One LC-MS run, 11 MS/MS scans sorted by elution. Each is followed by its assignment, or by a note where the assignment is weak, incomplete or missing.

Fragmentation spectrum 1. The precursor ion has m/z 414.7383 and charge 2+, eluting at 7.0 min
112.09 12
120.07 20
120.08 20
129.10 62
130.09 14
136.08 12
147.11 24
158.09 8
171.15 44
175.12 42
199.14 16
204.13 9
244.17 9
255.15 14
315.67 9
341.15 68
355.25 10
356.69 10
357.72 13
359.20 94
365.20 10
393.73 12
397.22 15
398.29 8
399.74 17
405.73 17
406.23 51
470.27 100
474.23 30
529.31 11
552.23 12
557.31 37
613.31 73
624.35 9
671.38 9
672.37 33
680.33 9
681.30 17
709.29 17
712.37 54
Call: VVRDSPR
Estimated probability: 99%
Monoisotopic mass: 827.4613 Da; Source protein: Coenzyme F420-reducing hydrogenase delta subunit (fruD, Q6LXG8); Taxon: Methanococcus maripaludis
Peak assignments:
470.27 b4
359.20 y3
613.31 y5-NH3
712.37 y6-NH3
406.23 precursor-NH3^2+
171.15 a2
175.12 y1
557.31 b5
474.23 y4
199.14 b2
255.15 y2-NH3
112.09 Imm-R-NH3
529.31 a5
356.69 y6-NH3^2+
355.25 b3
365.20 y6^2+
315.67 y5^2+
158.09 y1-NH3

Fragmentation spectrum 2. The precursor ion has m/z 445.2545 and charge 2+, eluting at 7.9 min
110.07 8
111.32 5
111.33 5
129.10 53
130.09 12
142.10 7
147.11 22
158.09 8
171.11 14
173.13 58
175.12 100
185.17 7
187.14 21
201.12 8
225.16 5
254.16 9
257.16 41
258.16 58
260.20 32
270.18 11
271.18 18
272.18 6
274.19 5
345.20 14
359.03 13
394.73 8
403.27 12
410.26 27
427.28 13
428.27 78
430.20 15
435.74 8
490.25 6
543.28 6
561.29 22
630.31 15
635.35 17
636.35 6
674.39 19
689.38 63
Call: TVKADDLK
Estimated probability: 99%
Monoisotopic mass: 888.4916 Da; Source protein: Archaeal histone B (HMmB, Q6LXK3); Taxon: Methanococcus maripaludis
Peak assignments:
689.38 y6
173.13 a2
129.10 y1-H2O
260.20 y2
147.11 y1
561.29 y5
630.31 b6
430.20 internal-KADD
345.20 y6^2+
130.09 y1-NH3
201.12 b2
394.73 y7^2+
543.28 y5-H2O
490.25 y4

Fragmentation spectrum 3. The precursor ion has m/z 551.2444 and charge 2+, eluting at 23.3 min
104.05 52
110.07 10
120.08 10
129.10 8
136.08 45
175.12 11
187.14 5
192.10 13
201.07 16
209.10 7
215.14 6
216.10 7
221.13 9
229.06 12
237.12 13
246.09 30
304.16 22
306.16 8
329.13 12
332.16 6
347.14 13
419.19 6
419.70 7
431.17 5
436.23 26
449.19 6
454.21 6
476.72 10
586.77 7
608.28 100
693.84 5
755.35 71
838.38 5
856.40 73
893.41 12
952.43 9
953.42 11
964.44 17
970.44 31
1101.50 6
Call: MNTFGDNFR
Estimated probability: 99%
Monoisotopic mass: 1100.4709 Da; Source protein: Chorismate synthase (aroC, Q6LXL7); Taxon: Methanococcus maripaludis
Peak assignments:
608.28 y5
856.40 y7
755.35 y6
104.05 Imm-M
970.44 y8
246.09 b2
436.23 y3
347.14 b3
229.06 b2-NH3
329.13 b3-H2O
953.42 y8-NH3
175.12 y1
476.72 y8-H2O^2+
120.08 Imm-F
952.43 y8-H2O
419.70 y7-H2O^2+
216.10 internal-NT
838.38 y7-H2O

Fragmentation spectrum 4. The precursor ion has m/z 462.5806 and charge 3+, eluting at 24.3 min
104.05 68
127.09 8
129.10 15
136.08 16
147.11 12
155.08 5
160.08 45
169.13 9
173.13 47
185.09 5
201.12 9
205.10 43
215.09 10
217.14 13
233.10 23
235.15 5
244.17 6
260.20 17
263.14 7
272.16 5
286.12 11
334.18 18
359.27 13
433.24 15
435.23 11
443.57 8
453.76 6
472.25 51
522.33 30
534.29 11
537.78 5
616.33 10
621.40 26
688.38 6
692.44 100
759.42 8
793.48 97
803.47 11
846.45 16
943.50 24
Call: GPEGFFKELHPK
Estimated probability: 90%
Monoisotopic mass: 1384.7139 Da; Source protein: H(2)/formate:CoB-CoM heterodisulfide,ferredoxin reductase subunit A (hdrA, Q6LWL2); Taxon: Methanococcus maripaludis
Peak assignments:
129.10 y1-H2O
147.11 y1
616.33 y10^2+
127.09 a2
443.57 y11^3+
244.17 y2
155.08 b2
Likely also present: MTAVYVLK, 2+, precursor 462.77. Ions: b2 233.10, y2 260.20, y3 359.27, y4 522.33, y5 621.40, y6 692.44, y7 793.48

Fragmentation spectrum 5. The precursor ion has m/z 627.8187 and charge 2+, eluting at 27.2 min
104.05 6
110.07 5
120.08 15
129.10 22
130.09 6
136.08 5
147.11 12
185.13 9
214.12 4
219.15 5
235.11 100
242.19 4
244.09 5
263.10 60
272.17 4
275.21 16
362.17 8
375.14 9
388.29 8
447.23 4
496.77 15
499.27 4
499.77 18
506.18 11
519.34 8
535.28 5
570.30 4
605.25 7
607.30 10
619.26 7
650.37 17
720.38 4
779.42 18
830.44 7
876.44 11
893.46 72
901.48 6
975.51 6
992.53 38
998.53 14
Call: DFVNEMMIKK
Estimated probability: 99%
Monoisotopic mass: 1253.6148 Da; Source protein: Type-2 serine--tRNA ligase (serS, O30520); Taxon: Methanococcus maripaludis
Peak assignments:
235.11 a2
893.46 y7
263.10 b2
992.53 y8
129.10 y1-H2O
779.42 y6
650.37 y5
275.21 y2
496.77 y8^2+
120.08 Imm-F
147.11 y1
876.44 y7-NH3
506.18 internal-NEMM
375.14 internal-NEM
388.29 y3
519.34 y4
362.17 b3
605.25 b5
104.05 Imm-M
130.09 y1-NH3
975.51 y8-NH3
244.09 internal-NE
447.23 y7^2+
242.19 internal-IK
214.12 internal-VN
570.30 y9^2+

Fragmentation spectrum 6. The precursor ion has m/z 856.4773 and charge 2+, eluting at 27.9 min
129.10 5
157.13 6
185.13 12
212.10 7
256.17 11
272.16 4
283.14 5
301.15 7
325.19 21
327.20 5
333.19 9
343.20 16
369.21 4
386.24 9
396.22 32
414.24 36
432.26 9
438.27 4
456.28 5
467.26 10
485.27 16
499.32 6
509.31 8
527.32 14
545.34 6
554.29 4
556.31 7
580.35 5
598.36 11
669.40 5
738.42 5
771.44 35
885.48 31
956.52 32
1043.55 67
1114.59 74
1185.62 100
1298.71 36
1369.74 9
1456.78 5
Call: ALASAIAASANPEIVSAR
Estimated probability: 99%
Monoisotopic mass: 1710.9264 Da; Source protein: Large ribosomal subunit protein uL4 (rpl4, P60846); Taxon: Methanococcus maripaludis
Peak assignments:
1185.62 y12
1114.59 y11
1043.55 y10
1298.71 y13
414.24 b5
771.44 y7
956.52 y9
396.22 b5-H2O
885.48 y8
325.19 b4-H2O
343.20 b4
527.32 b6
185.13 b2
256.17 b3
598.36 b7
386.24 a5
333.19 y3
432.26 y4
1369.74 y14
509.31 b6-H2O
301.15 internal-AASA
212.10 internal-NP
499.32 a6
157.13 a2
545.34 y5
283.14 internal-ANP
327.20 internal-AIAA
580.35 b7-H2O
669.40 b8
738.42 b9-H2O
1456.78 y15
272.16 internal-LAS

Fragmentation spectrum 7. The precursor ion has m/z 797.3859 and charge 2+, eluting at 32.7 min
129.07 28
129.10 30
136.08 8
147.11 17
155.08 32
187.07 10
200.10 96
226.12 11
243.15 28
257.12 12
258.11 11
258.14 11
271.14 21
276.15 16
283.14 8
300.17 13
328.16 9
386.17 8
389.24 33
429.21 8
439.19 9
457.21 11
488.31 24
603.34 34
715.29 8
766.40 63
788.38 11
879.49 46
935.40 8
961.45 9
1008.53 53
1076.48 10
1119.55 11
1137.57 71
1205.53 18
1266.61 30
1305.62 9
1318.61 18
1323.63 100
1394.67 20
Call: AGAAGEEELYDVLEK
Estimated probability: 99%
Monoisotopic mass: 1592.7570 Da; Source protein: Glutamine synthetase (glnA, O59648); Taxon: Methanococcus maripaludis
Peak assignments:
1323.63 y11
200.10 b3
1137.57 y9
766.40 y6
1008.53 y8
879.49 y7
603.34 y5
389.24 y3
1266.61 y10
129.10 y1-H2O
129.07 b2
243.15 a4
488.31 y4
271.14 b4
1394.67 y12
1318.61 b13
1205.53 b12
147.11 y1
276.15 y2
257.12 internal-GAAG
258.11 internal-AGE
457.21 b6
1119.55 y9-H2O
258.14 y2-H2O
788.38 precursor-H2O^2+
187.07 internal-GE
1305.62 y11-H2O
439.19 b6-H2O
715.29 b8
136.08 Imm-Y
429.21 a6

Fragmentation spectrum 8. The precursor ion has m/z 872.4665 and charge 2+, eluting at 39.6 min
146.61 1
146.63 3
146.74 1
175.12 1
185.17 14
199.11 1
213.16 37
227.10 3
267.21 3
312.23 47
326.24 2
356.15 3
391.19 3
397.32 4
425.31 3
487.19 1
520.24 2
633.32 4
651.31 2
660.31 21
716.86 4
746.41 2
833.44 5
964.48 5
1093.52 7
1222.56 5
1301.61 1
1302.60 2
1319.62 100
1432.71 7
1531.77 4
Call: LVVIPEEMSILESER
Estimated probability: 50%
Competing matches: IVVIPEEMSILESER [50%]
Mass alone cannot separate the I and L versions.
Peak assignments under the best match:
1319.62 y11
312.23 b3
213.16 b2
660.31 y11^2+
185.17 a2
1093.52 y9
1432.71 y12
964.48 y8
833.44 y7
1222.56 y10
397.32 a4
1531.77 y13
716.86 y12^2+
633.32 y5
425.31 b4
356.15 internal-PEE
227.10 internal-PE
391.19 y3
746.41 y6
520.24 y4
1302.60 y11-NH3
651.31 y11-H2O^2+
175.12 y1
1301.61 y11-H2O
199.11 internal-PE-CO
487.19 internal-PEEM

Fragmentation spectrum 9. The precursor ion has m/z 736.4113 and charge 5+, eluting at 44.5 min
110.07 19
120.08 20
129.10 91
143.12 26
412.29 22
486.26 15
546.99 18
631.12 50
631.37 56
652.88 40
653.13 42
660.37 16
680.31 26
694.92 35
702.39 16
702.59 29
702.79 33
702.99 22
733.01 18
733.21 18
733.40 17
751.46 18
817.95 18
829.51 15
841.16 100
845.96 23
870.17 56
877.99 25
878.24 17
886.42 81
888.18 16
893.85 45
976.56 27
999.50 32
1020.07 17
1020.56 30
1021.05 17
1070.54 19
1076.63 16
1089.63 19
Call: GIKIEDDDIASPSGKLTIADHLVSLLFIERLNGK
Estimated probability: 90%
Monoisotopic mass: 3677.0040 Da; Source protein: Flagella accessory protein E (flaE, Q6LWN8); Taxon: Methanococcus maripaludis
Peak assignments:
841.16 y23^3+
129.10 y1-H2O
886.42 b8
870.17 y24^3+
893.85 y25^3+
694.92 y12^2+
999.50 b9
702.59 y32^5+ 13C
976.56 y8
143.12 a2
412.29 b4
120.08 Imm-F
110.07 Imm-H
1070.54 b10
733.21 precursor-NH3^5+ 13C
751.46 y13^2+
546.99 y14^3+
733.01 precursor-NH3^5+
702.39 y32^5+
1076.63 y19^2+
486.26 internal-KIED

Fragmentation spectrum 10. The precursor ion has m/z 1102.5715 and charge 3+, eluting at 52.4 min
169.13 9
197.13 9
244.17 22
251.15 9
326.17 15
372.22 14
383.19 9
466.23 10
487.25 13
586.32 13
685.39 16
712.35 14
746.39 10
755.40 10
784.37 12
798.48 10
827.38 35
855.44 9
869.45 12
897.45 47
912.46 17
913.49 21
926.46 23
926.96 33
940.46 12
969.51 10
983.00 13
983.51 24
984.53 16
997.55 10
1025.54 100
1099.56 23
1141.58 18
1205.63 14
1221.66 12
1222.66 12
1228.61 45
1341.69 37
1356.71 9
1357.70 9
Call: KHLFEEAGIPVEGTLDDIIEDADIVVDGAPK
Estimated probability: 90%
Competing matches: KHLFEEAGIPVEGTLEDVIEDADIVVDGAPK [10%]
The evidence is split between these peptides.
Monoisotopic mass: 3304.6715 Da; Source protein: Glyceraldehyde-3-phosphate dehydrogenase (gap, Q6M0E6); Taxon: Methanococcus maripaludis
Peak assignments under the best match:
1025.54 b9
1228.61 y12
1341.69 y13
926.96 b17^2+ 13C
983.51 b18^2+ 13C
926.46 b17^2+
1099.56 y11
244.17 y2
912.46 b8
984.53 y10
685.39 y7
326.17 internal-PVE
983.00 b18^2+
487.25 y5
586.32 y6
1221.66 b11
746.39 b14-NH3^2+
798.48 y8
997.55 a9
197.13 internal-PV
251.15 internal-HL
383.19 internal-PVEG
169.13 internal-PV-CO
855.44 b7

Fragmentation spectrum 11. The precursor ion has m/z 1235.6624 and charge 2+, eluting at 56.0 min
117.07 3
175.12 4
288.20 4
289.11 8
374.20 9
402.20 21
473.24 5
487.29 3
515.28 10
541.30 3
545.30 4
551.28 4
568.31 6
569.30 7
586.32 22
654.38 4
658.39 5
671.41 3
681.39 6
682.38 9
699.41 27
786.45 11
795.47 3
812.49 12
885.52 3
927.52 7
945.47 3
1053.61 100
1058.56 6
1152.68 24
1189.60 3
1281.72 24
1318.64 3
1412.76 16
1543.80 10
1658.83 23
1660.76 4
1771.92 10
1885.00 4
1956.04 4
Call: SSNIIALIDMMEVPAVQLQEIR
Estimated probability: 99%
Monoisotopic mass: 2469.2971 Da; Source protein: Large ribosomal subunit protein uL10 (rpl10, Q6M0L1); Taxon: Methanococcus maripaludis
Peak assignments:
1053.61 y9
699.41 b7
1152.68 y10
1281.72 y11
1658.83 y14
586.32 b6
402.20 b4
1412.76 y12
812.49 b8
786.45 y6
515.28 b5
1771.92 y15
1543.80 y13
682.38 b7-NH3
374.20 a4
289.11 b3
927.52 b9
569.30 b6-NH3
568.31 b6-H2O
1058.56 b10
681.39 b7-H2O
658.39 y5
1885.00 y16
1956.04 y17
288.20 y2
545.30 y4
175.12 y1
885.52 y7
671.41 a7
1189.60 b11
1318.64 b12
795.47 b8-NH3
487.29 a5

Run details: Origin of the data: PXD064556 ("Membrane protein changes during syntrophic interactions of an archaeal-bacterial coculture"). Organisms in this study: Nitratidesulfovibrio vulgaris str. Hildenborough and Methanococcus maripaludis S2. The study examines how membrane proteins change when the methanogenic archaeon Methanococcus maripaludis grows in syntrophic coculture with the bacterium Desulfovibrio vulgaris. Monocultures of each partner and cocultures were grown anaerobically in CCMA medium to stationary phase, in 5 biological replicates each, and analysed by label-free proteomics. The sample: treatment: monoculture; material: whole cells; medium: CCMA medium, anaerobic, 37 °C; time: stationary phase. Peptides were generated by digestion with trypsin. These are HCD spectra acquired on Orbitrap Exploris 480.